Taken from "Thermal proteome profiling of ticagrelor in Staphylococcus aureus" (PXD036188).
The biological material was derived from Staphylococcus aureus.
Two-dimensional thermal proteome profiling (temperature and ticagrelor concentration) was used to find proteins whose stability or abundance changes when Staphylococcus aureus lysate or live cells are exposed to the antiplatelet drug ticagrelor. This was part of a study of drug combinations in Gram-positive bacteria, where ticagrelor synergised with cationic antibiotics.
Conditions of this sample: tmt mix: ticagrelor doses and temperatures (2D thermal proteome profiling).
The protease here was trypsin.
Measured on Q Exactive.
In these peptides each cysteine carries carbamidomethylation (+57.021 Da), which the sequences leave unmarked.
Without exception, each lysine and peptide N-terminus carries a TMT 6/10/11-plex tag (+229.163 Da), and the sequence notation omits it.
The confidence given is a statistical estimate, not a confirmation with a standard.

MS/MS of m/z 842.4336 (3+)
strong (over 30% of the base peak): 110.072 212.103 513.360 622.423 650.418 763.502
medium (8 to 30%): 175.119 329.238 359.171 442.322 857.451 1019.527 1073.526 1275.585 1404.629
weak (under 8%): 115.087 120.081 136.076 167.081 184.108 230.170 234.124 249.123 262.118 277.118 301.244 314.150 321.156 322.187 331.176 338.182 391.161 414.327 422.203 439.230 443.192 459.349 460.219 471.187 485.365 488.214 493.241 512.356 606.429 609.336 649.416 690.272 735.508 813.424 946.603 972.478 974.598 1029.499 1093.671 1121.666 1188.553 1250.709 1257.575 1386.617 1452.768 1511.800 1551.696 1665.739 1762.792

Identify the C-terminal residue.
Arginine, R.

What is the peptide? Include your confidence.
VIAHLPNFESDTDTFVATYR [near certain, 99%]

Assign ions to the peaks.
mz,ion
110.072,imm. H
120.081,imm. F
136.076,imm. Y
175.119,y_1
184.108,int. PN-CO
212.103,int. PN
230.170,tag ion
234.124,int. NF-CO
249.123,int. TF
262.118,int. NF
277.118,int. FE
301.244,a_1
321.156,y_2-NH3
322.187,int. IAH
329.238,b_1
338.182,y_2
359.171,int. PNF
391.161,int. NFE
414.327,a_2
422.203,y_3-NH3
439.230,y_3
442.322,b_2
485.365,a_3
488.214,int. PNFE
493.241,y_4-NH3
513.360,b_3
609.336,y_5
622.423,a_4
650.418,b_4
690.272,int. PNFESD
735.508,a_5
763.502,b_5
857.451,y_7
946.603,a_7
972.478,y_8
974.598,b_7
1073.526,y_9
1093.671,a_8
1121.666,b_8
1188.553,y_10
1250.709,b_9
1257.575,y_11-H2O
1275.585,y_11
1386.617,y_12-H2O
1404.629,y_12
1452.768,b_11
1551.696,y_13
1665.739,y_14
1762.792,y_15

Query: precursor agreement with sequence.
With a calculated m/z of 842.4340, the error comes to -0.4 ppm.

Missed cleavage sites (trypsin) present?
No site was missed.